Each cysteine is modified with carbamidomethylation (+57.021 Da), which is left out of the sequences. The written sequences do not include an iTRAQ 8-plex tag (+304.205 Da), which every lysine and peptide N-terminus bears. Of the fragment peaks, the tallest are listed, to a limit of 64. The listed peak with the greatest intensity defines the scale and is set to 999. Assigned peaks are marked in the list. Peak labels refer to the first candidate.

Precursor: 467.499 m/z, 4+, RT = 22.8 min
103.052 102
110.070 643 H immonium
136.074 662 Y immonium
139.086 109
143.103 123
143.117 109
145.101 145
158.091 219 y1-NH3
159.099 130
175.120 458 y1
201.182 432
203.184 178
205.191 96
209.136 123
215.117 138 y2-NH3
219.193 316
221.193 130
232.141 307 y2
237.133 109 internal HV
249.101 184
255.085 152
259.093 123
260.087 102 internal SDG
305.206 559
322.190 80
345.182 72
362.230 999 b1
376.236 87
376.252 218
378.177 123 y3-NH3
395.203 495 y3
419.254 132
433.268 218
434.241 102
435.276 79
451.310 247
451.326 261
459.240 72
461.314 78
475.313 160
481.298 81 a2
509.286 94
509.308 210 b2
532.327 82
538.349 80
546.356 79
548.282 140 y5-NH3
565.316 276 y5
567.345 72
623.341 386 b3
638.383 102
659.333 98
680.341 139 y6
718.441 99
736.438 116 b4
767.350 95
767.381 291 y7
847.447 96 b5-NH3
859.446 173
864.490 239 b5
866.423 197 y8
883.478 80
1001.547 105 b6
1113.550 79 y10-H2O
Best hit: GFNLQHVSDGLYGR, probability 0.99
Chemical formula: C76[13C]7H127N24[15N]O24
Monoisotopic mass: 1865.9691 Da
Backbone bonds with an ion: 12 of 13
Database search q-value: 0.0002
Neutral mass: 1865.967 Da
Residues whose order the peaks leave open: G10-L11

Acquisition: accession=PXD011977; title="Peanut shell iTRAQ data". The sample was prepared from Arachis hypogaea. Proteins were digested with trypsin. What were the spectra measured on? TripleTOF 5600.